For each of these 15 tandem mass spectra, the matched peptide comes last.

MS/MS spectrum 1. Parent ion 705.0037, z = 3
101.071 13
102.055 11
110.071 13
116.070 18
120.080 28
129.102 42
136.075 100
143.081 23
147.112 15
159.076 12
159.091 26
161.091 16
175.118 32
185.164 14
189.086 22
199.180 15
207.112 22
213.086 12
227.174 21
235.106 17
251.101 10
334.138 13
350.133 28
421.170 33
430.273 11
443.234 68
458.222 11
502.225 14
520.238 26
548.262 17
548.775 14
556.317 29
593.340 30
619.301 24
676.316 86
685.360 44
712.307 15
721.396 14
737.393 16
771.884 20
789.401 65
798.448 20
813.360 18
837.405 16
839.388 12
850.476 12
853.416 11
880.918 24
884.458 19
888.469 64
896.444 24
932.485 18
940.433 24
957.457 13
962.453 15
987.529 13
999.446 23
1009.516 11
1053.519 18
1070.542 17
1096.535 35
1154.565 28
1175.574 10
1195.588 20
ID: SAADLISEETPDYQYLAAR, 0.90
Modifications: none | Intensity explained: 20% | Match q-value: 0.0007
Fragment matches: 101.071 immonium Q, 102.055 immonium E, 136.075 immonium Y, 159.076 b2+, 175.118 y1+, 430.273 y4+, 458.222 b5+, 548.775 y9++, 593.340 y5+, 721.396 y6+, 884.458 y7+, 1096.535 y9+

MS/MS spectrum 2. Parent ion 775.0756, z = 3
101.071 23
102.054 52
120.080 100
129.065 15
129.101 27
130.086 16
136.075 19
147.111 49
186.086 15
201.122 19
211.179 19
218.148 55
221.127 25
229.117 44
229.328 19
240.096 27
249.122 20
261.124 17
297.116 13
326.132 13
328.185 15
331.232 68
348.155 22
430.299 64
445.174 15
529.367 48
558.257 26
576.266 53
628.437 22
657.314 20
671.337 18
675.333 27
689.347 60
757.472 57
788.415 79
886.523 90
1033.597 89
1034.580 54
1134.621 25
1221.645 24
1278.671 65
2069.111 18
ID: LSM[Oxidation]LDLVEQGSTFEEVVVLAK, 0.99
Modifications: oxidation on M3 | Intensity explained: 83% | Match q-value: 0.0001
Fragment matches: 101.071 immonium Q, 102.054 immonium E, 120.080 immonium F, 129.101 y1-H2O+, 130.086 y1-NH3+, 147.111 y1+, 186.086 int. QG, 201.122 b2+, 218.148 y2+, 221.127 int. TF-CO, 229.117 int. LD, 249.122 int. TF, 261.124 int. M[Oxidation]L, 328.185 int. DLV, 331.232 y3+, 348.155 b3+, 430.299 y4+, 529.367 y5+, 558.257 b5-H2O+, 576.266 b5+, 628.437 y6+, 671.337 b6-H2O+, 689.347 b6+, 757.472 y7+, 788.415 b7+, 886.523 y8+, 1033.597 y9+, 1134.621 y10+, 1221.645 y11+, 1278.671 y12+

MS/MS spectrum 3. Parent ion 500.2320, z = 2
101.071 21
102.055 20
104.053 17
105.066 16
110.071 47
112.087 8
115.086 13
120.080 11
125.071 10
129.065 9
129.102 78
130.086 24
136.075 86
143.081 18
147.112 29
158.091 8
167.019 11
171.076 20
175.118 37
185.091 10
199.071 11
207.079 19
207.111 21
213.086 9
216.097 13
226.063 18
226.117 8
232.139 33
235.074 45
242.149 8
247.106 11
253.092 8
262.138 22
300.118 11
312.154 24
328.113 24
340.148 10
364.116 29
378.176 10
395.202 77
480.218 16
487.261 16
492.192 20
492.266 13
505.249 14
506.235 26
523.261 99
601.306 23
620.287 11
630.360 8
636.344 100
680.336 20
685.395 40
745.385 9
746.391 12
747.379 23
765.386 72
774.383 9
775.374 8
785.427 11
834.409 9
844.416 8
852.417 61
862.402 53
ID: M[Oxidation]SELQYGR, 0.99
Modifications: oxidation on M1 | Intensity explained: 54% | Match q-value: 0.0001
Fragment matches: 101.071 immonium Q, 102.055 immonium E, 104.053 immonium M, 112.087 immonium R-NH3, 136.075 immonium Y, 158.091 y1-NH3+, 171.076 b2-CH4SO+, 175.118 y1+, 207.079 a2+, 232.139 y2+, 235.074 b2+, 242.149 int. LQ, 300.118 b3-CH4SO+, 364.116 b3+, 378.176 y3-NH3+, 395.202 y3+, 505.249 y4-H2O+, 506.235 y4-NH3+, 523.261 y4+, 636.344 y5+, 747.379 y6-H2O+, 765.386 y6+, 834.409 y7-H2O+, 852.417 y7+

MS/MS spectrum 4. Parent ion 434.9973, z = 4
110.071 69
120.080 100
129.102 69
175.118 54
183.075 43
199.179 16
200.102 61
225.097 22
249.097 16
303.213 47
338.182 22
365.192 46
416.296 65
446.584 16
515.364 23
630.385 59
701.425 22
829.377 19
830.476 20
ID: AQISHLEKEADVLKR, 0.99
Modifications: none | Intensity explained: 66% | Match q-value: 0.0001
Fragment matches: 110.071 immonium H, 175.118 y1+, 183.075 b2-NH3+, 200.102 b2+, 225.097 int. SH, 303.213 y2+, 338.182 int. ISH, 416.296 y3+, 446.584 y11+++, 515.364 y4+, 630.385 y5+, 701.425 y6+, 830.476 y7+

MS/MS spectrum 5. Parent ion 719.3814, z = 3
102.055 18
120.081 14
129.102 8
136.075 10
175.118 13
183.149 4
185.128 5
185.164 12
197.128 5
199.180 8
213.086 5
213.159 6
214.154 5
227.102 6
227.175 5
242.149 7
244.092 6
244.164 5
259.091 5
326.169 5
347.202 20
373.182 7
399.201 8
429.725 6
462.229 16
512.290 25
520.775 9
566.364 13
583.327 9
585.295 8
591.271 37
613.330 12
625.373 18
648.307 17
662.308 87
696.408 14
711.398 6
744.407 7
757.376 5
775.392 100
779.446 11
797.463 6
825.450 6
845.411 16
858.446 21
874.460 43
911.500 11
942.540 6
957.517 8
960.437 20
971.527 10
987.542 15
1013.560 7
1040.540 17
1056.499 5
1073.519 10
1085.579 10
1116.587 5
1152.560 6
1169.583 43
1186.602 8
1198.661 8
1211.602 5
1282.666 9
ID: IPAMVIATNEELVIAEDTAR, 0.98
Modifications: none | Intensity explained: 64% | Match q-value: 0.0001
Fragment matches: 102.055 immonium E, 175.118 y1+, 183.149 a2+, 185.128 int. IA, 185.164 int. VI-CO, 213.159 int. VI, 244.092 int. NE, 259.091 int. EE, 347.202 y3+, 462.229 y4+, 512.290 b5+, 583.327 int. PAMVIA, 591.271 y5+, 625.373 b6+, 662.308 y6+, 696.408 b7+, 757.376 y7-H2O+, 775.392 y7+, 779.446 b8-H2O+, 797.463 b8+, 874.460 y8+, 911.500 b9+, 987.542 y9+, 1040.540 b10+, 1116.587 y10+, 1152.560 b11-NH3+, 1169.583 b11+, 1282.666 b12+

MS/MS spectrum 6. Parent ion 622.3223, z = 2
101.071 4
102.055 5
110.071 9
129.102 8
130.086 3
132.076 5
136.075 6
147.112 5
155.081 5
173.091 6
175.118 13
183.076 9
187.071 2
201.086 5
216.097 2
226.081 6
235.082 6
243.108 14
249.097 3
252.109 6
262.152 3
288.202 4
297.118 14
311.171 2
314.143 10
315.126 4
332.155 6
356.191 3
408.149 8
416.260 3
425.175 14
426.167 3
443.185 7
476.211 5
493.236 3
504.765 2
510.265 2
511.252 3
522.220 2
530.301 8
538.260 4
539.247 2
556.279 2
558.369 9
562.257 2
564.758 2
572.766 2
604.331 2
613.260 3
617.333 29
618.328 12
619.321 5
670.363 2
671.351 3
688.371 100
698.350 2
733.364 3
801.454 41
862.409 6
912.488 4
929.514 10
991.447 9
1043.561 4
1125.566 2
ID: EANQIASNQIR, 0.99
Modifications: none | Intensity explained: 65% | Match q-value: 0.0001
Fragment matches: 101.071 immonium Q, 102.055 a1+, 173.091 a2+, 175.118 y1+, 183.076 b2-H2O+, 201.086 b2+, 243.108 int. NQ, 288.202 y2+, 297.118 b3-H2O+, 314.143 int. ANQ, 315.126 b3+, 356.191 int. NQI, 416.260 y3+, 425.175 b4-H2O+, 443.185 b4+, 530.301 y4+, 538.260 b5-H2O+, 539.247 b5-NH3+, 617.333 y5+, 670.363 y6-H2O+, 688.371 y6+, 801.454 y7+, 912.488 y8-NH3+, 929.514 y8+, 1043.561 y9+

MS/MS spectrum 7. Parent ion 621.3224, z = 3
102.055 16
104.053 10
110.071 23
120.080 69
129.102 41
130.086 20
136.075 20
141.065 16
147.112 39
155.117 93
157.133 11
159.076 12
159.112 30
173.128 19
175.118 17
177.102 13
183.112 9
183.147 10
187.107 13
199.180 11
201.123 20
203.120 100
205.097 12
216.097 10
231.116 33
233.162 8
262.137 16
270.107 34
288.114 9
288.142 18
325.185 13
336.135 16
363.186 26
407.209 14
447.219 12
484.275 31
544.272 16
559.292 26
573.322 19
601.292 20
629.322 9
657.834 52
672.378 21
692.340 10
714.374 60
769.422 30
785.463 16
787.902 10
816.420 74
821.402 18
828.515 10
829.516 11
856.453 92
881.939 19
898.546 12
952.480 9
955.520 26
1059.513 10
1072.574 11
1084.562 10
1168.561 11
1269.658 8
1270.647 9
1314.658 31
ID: VMGFIGGTSDRPAPITDK, 0.99
Modifications: none | Intensity explained: 47% | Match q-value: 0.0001
Fragment matches: 104.053 immonium M, 120.080 immonium F, 129.102 y1-H2O+, 130.086 y1-NH3+, 141.065 int. GT-H2O, 147.112 y1+, 159.076 int. GT, 177.102 int. GF-CO, 203.120 a2+, 205.097 int. GF, 216.097 int. GGT, 231.116 b2+, 262.137 y2+, 336.135 int. MGF, 363.186 y3+, 573.322 y5+, 629.322 y12++, 657.834 y13++, 714.374 y14++, 787.902 y15++, 816.420 y16++, 881.939 y17++, 1314.658 y13+

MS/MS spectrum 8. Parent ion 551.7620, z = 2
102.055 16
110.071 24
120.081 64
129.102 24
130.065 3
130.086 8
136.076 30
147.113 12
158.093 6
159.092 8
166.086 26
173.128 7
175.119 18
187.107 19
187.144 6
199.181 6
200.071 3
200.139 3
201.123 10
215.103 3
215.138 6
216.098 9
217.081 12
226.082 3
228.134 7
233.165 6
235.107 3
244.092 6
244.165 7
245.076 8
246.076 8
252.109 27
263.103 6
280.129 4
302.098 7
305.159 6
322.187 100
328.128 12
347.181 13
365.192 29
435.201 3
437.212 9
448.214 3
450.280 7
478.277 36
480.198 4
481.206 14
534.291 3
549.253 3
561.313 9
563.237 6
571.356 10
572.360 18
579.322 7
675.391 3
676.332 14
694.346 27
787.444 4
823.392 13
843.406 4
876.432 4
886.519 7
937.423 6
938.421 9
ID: HNLITDENF, 0.99
Modifications: none | Intensity explained: 38% | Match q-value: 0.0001
Fragment matches: 102.055 immonium E, 110.071 immonium H, 120.081 immonium F, 166.086 y1+, 252.109 b2+, 263.103 y2-NH3+, 280.129 y2+, 347.181 b3-H2O+, 365.192 b3+, 450.280 a4+, 478.277 b4+, 561.313 b5-H2O+, 579.322 b5+, 694.346 b6+, 823.392 b7+

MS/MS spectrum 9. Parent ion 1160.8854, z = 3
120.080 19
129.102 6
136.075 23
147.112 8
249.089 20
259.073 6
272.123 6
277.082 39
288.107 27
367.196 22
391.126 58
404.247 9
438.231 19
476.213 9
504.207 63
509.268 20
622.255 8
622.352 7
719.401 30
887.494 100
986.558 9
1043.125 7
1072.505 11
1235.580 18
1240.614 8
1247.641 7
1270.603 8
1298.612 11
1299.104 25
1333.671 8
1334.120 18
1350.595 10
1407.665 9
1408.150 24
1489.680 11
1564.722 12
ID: M[Oxidation]ENLYFAGLFTDGELAKDVDYTGYELAAGYK, 0.90
Modifications: oxidation on M1 | Intensity explained: 61% | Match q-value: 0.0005
Fragment matches: 120.080 immonium F, 129.102 y1-H2O+, 136.075 immonium Y, 147.112 y1+, 249.089 a2+, 259.073 b2-H2O+, 277.082 b2+, 367.196 y3+, 391.126 b3+, 438.231 y4+, 476.213 a4+, 504.207 b4+, 509.268 y5+, 622.352 y6+, 1235.580 y11+, 1298.612 y24++, 1299.104 y24++ isotope, 1334.120 y25++, 1350.595 y12+, 1407.665 y26++, 1564.722 y14+

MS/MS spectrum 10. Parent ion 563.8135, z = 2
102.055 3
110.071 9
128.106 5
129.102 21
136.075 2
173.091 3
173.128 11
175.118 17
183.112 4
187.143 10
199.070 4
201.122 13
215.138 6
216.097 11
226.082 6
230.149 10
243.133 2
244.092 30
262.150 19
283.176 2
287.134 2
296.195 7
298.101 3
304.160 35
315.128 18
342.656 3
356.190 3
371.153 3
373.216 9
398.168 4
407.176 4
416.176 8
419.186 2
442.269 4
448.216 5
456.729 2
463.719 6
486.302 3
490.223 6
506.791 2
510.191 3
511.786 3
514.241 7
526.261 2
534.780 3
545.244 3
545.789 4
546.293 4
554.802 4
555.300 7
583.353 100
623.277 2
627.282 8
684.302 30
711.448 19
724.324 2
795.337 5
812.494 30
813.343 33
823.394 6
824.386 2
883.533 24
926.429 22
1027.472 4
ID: NEATKPLPTR, 0.99
Modifications: none | Intensity explained: 50% | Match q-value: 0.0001
Fragment matches: 102.055 immonium E, 173.091 int. AT, 175.118 y1+, 216.097 a2+, 226.082 b2-H2O+, 230.149 int. TK, 244.092 b2+, 283.176 y5-H2O++, 287.134 a3+, 298.101 b3-NH3+, 315.128 b3+, 356.190 y3-NH3+, 373.216 y3+, 398.168 b4-H2O+, 416.176 b4+, 442.269 y8++, 486.302 y4+, 506.791 y9++, 526.261 b5-H2O+, 554.802 parent-H2O++, 555.300 parent-NH3++, 583.353 y5+, 711.448 y6+, 812.494 y7+, 883.533 y8+

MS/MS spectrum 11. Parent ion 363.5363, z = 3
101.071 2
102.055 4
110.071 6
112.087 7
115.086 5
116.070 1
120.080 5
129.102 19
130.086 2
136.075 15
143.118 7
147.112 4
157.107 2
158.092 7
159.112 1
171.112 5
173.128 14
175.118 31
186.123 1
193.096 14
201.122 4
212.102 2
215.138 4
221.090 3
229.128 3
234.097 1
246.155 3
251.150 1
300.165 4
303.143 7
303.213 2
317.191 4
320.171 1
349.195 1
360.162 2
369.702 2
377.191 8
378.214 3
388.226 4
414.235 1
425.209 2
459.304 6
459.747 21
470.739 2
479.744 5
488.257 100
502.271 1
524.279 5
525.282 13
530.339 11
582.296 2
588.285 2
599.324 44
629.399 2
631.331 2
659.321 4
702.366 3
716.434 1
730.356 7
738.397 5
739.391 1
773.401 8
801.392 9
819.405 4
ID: LGYRPNAAAR, 0.99
Modifications: none | Intensity explained: 64% | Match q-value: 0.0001
Fragment matches: 112.087 immonium R-NH3, 136.075 immonium Y, 143.118 a2+, 157.107 y1-H2O+, 158.092 y1-NH3+, 171.112 b2+, 175.118 y1+, 193.096 int. GY-CO, 212.102 int. PN, 221.090 int. GY, 229.128 y2-NH3+, 246.155 y2+, 300.165 y6++, 317.191 y3+, 320.171 int. YR, 369.702 y7-NH3++, 377.191 int. GYR, 378.214 y7++, 388.226 y4+, 425.209 int. PNAAA, 459.747 y8++, 479.744 y9-NH3++, 488.257 y9++, 502.271 y5+, 582.296 y6-NH3+, 599.324 y6+, 738.397 y7-NH3+

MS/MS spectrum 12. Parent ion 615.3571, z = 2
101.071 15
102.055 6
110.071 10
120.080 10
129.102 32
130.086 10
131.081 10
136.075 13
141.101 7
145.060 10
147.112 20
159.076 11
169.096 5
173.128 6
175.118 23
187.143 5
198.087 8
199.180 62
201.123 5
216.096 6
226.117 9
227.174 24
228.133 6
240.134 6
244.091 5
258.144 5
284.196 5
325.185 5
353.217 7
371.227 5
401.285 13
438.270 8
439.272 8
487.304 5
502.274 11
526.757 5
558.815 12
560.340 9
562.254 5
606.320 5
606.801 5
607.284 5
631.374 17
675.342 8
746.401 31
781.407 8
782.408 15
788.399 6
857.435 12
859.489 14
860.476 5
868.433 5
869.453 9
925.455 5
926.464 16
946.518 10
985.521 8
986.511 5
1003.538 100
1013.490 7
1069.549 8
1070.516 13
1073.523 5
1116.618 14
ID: ILGSIDAGEKVK, 0.99
Modifications: none | Intensity explained: 57% | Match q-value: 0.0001
Fragment matches: 102.055 immonium E, 129.102 y1-H2O+, 130.086 y1-NH3+, 145.060 int. GS, 147.112 y1+, 173.128 int. SI-CO, 199.180 a2+, 201.123 int. SI, 227.174 b2+, 240.134 int. EK-H2O, 244.091 int. DAG, 258.144 int. EK, 284.196 b3+, 353.217 b4-H2O+, 371.227 b4+, 502.274 y10++, 558.815 y11++, 560.340 y5+, 631.374 y6+, 746.401 y7+, 859.489 y8+, 946.518 y9+, 985.521 y10-H2O+, 986.511 y10-NH3+, 1003.538 y10+, 1116.618 y11+

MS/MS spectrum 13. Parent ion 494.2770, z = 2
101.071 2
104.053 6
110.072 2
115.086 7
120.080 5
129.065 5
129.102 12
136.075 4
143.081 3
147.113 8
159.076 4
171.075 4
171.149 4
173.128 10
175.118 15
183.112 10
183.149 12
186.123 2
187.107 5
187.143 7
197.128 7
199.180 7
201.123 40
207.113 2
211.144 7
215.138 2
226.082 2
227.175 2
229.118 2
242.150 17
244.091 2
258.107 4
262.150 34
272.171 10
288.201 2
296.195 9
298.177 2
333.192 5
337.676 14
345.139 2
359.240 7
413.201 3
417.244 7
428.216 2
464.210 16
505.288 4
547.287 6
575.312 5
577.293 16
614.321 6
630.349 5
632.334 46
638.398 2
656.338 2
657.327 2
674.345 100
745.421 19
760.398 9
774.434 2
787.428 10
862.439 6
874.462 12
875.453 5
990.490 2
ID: LSLPLSDSR, 0.99
Modifications: none | Intensity explained: 53% | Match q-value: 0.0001
Fragment matches: 173.128 a2+, 175.118 y1+, 183.112 b2-H2O+, 183.149 int. LP-CO, 201.123 b2+, 211.144 int. LP, 262.150 y2+, 296.195 b3-H2O+, 298.177 int. SLP, 337.676 y6++, 413.201 int. PLSD, 464.210 y4+, 577.293 y5+, 656.338 y6-H2O+, 674.345 y6+, 787.428 y7+, 874.462 y8+

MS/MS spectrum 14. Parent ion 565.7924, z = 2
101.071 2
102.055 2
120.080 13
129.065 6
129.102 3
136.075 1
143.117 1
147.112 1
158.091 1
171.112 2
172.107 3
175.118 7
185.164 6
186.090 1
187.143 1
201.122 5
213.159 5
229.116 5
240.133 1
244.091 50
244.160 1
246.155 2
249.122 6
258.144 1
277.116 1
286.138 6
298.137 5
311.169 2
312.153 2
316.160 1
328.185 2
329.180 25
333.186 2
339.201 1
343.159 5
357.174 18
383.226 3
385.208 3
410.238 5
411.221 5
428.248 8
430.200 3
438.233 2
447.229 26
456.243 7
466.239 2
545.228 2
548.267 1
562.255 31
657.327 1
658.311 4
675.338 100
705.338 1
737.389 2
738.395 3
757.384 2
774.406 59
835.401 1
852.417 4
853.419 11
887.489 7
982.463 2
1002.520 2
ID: AGDLVIDNSAR, 0.99
Modifications: none | Intensity explained: 81% | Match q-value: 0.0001
Fragment matches: 101.071 a2+, 129.065 b2+, 158.091 y1-NH3+, 175.118 y1+, 185.164 int. LV-CO, 201.122 int. DL-CO, 213.159 int. LV, 229.116 int. DL, 244.091 b3+, 246.155 y2+, 286.138 int. GDL, 316.160 y3-NH3+, 328.185 int. DLV, 329.180 a4+, 333.186 y3+, 343.159 int. IDN, 357.174 b4+, 385.208 int. GDLV, 428.248 a5+, 430.200 y4-NH3+, 438.233 b5-H2O+, 447.229 y4+, 456.243 b5+, 545.228 y5-NH3+, 562.255 y5+, 657.327 y6-H2O+, 658.311 y6-NH3+, 675.338 y6+, 757.384 y7-NH3+, 774.406 y7+, 887.489 y8+, 1002.520 y9+

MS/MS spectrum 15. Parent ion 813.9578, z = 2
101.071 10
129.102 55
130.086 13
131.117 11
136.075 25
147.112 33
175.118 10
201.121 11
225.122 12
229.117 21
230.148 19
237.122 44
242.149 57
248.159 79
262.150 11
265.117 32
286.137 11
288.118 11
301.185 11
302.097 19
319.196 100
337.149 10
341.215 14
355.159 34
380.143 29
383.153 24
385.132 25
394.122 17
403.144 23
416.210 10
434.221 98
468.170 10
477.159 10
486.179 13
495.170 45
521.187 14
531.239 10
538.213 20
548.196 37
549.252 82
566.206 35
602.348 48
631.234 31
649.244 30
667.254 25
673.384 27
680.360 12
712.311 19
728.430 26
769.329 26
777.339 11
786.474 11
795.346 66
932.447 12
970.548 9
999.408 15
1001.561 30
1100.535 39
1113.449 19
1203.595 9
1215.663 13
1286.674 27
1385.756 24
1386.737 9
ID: IQVADVSQLAPASVTK, 0.99
Modifications: none | Intensity explained: 26% | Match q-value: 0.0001
Fragment matches: 101.071 immonium Q, 129.102 y1-H2O+, 130.086 y1-NH3+, 147.112 y1+, 225.122 b2-NH3+, 230.148 y2-H2O+, 242.149 b2+, 248.159 y2+, 286.137 int. VAD, 341.215 b3+, 602.348 y6+, 673.384 y7+, 786.474 y8+, 1001.561 y10+, 1385.756 y14+

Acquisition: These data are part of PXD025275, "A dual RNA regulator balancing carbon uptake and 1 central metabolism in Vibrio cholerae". Sample source (organism): Vibrio cholerae O1 biovar El Tor str. N16961. Recorded for this sample: material: cell lysate immunoprecipitate; genotype: wild type with SPA-tagged vcdP over-expression plasmid; treatment: anti-FLAG pull-down; medium: LB; time: mid-log phase. The protease used was trypsin. Spectra were acquired by HCD fragmentation; the instrument was Q Exactive Plus.